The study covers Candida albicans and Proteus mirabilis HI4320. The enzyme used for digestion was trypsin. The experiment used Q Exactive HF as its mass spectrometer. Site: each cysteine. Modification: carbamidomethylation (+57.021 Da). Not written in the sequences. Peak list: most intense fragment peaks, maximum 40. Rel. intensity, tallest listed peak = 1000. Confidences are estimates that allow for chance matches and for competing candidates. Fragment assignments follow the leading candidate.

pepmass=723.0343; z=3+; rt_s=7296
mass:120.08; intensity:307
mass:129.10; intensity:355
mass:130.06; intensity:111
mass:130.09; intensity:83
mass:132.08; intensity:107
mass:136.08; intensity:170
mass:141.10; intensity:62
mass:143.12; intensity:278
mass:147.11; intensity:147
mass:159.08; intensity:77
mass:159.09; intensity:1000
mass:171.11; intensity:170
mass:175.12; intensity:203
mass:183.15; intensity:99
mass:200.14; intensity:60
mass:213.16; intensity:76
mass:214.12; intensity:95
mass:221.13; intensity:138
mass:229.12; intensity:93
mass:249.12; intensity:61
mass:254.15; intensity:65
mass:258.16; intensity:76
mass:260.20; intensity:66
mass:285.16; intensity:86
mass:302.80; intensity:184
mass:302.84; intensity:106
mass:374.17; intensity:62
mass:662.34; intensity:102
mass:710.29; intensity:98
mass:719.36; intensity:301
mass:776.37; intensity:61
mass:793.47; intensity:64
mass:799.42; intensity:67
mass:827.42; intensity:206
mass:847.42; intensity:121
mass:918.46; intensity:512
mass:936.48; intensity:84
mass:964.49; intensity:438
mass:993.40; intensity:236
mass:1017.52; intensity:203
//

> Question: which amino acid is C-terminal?
Arginine, i.e. R.

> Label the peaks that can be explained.
159.09 imm W, 918.46 y9, 964.49 b8, 719.36 y7, 143.12 VA-CO internal, 827.42 b7, 175.12 y1, 1017.52 y10, 171.11 VA internal, 847.42 y8, 662.34 y6, 229.12 b2, 936.48 a8, 799.42 a7, 374.17 y3-NH3, 776.37 y14-NH3^2+

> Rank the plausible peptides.
LDVDRVEHWVAQGATVSER [near certain]

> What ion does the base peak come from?
The peak at m/z 159.09 belongs to imm W, i.e. the immonium ion of tryptophan.

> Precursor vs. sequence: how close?
Error in ppm: -0.3 (calculated m/z 723.0345).

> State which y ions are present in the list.
y1, y6, y7, y8, y9 and y10.

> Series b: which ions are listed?
b2, b7 and b8.